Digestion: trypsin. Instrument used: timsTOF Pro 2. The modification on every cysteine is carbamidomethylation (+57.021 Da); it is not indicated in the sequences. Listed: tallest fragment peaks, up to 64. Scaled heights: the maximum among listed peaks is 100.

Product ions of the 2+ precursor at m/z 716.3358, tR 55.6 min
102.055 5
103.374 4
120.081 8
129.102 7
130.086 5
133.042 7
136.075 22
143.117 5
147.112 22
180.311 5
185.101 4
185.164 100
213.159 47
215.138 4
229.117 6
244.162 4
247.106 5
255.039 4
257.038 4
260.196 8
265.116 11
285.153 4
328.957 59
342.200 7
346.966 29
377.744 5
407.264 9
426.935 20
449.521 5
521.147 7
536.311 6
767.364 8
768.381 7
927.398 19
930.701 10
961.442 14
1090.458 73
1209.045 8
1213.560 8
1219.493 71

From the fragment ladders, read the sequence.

The uncharged mass of the precursor at m/z 716.3358 (2+) is 1430.657 Da.

y-ion ladder, read starting at the C-terminus, from H2O plus a proton (19.018):
y1 147.112: +128.094 = K
y2 260.196: +113.084 = L/I
y3 407.264: +147.068 = F
y4 536.311: +129.047 = E
y6 767.364: +231.053 = possibly A + C(+57.02) (order not shown)
y7 927.398: +160.034 = C(+57.02)
y8 1090.458: +163.060 = Y
y9 1219.493: +129.035 = E
Difference between MH+ and the last y ion: 212.17 = possibly L/I + V (order not shown)

With a proton (1.007) as the starting point, the b ladder from the N-terminus reads:
b2 213.159: +212.152 = possibly L/I + V (order not shown)
b3 342.200: +129.041 = E

Reading, N- to C-terminus: [212.152 Da]EYC[231.053 Da]EFLK (unresolved stretches are given as masses). I and L are not distinguished.

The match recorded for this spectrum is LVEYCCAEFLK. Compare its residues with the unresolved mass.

The gap of 212.152 is LV, calculated 212.152.
The gap of 231.053 is C[Carbamidomethyl]A, calculated 231.068.
The whole peptide comes to 1430.657 Da, against 1430.657 measured.

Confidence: very strong
Fragment matches: 102.055 is imm E; 120.081 is imm F; 129.102 is y1-H2O; 130.086 is y1-NH3; 133.042 is imm C(cam); 136.075 is imm Y; 147.112 is y1; 185.164 is a2; 213.159 is b2; 229.117 is int VE; 260.196 is y2; 342.200 is b3; 407.264 is y3; 521.147 is int CCAE; 536.311 is y4; 767.364 is y6; 927.398 is y7; 1090.458 is y8; 1219.493 is y9